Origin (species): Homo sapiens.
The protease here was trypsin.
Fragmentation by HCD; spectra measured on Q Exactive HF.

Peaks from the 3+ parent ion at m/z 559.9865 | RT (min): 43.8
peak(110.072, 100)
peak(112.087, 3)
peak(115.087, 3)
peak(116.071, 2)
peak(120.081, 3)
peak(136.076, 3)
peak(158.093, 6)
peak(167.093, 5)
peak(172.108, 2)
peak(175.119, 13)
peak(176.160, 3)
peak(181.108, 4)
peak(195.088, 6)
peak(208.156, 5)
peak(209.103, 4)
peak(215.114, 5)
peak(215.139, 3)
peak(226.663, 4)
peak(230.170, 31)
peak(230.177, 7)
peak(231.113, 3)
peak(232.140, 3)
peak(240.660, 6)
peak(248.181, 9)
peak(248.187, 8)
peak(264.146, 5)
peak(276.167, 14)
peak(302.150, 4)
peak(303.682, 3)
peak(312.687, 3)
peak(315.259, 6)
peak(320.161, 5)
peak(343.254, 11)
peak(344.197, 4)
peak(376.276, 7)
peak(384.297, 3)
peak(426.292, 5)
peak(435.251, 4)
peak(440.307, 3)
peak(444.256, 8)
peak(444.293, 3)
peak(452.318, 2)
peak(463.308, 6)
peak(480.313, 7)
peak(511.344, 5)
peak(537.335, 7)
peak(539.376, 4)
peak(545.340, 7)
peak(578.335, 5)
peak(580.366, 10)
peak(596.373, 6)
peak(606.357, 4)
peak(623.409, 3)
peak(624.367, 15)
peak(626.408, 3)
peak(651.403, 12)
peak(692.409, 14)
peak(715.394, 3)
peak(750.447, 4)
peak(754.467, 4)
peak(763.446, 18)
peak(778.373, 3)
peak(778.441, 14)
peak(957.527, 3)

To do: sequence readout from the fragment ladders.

With a charge of 3+, the precursor at m/z 559.9865 amounts to 1676.938 Da as a neutral molecule.

y series (read from the C-terminus; start 19.018, water plus a proton):
y1 175.119: +156.101 = R
y2 232.140: +57.021 = G
y4 444.293: +212.153 = perhaps L/I + V (order unknown)
y5 545.340: +101.047 = T
y6 692.409: +147.069 = F
y7 763.446: +71.037 = A
y9 957.527: +194.081 = perhaps G + H (order unknown)
From the last y ion up to MH+: 720.42 = a stretch of undetermined residues

The b series is read from the N-terminus and starts from a proton (1.007):
b1 343.254: +342.247 = L/I with the terminal +229.16
b2 480.313: +137.059 = H
b3 537.335: +57.022 = G
b4 624.367: +87.032 = S
b6 778.441: +154.074 = perhaps G + P (order unknown)

The complement of y 957.527 lies 97.06 from b 624.367: P
The complement of y 957.527 lies 57.02 from b 778.441: G
The complement of y 763.446 lies 137.07 from b 778.441: H

Sequence with mass gaps: (tmt)-LHGSPGHAFT(212.153 Da)GR. I and L are not distinguished.

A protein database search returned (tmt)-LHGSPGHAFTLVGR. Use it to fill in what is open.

LV accounts for the 212.153 gap (calc. 212.152).
The peptide's calculated mass is 1676.931 Da.

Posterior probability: 0.99
What each peak is: imm(H) (110.072), imm(R-NH3) (112.087), imm(F) (120.081), y1-NH3+ (158.093), int HG-CO (167.093), y1+ (175.119), int HA-CO (181.108), int HG (195.088), int HA (209.103), y2-NH3+ (215.114), int TL (215.139), whole tag (230.170), y2+ (232.140), b2++ (240.660), int AFT-H2O (302.150), b4-H2O++ (303.682), b4++ (312.687), a1+ (315.259), int AFT (320.161), b1+ (343.254), y4+ (444.293), a2+ (452.318), b2+ (480.313), b3+ (537.335), y5+ (545.340), a4+ (596.373), b4-H2O+ (606.357), b4+ (624.367), y6+ (692.409), a6+ (750.447), y7+ (763.446), b6+ (778.441), y9+ (957.527)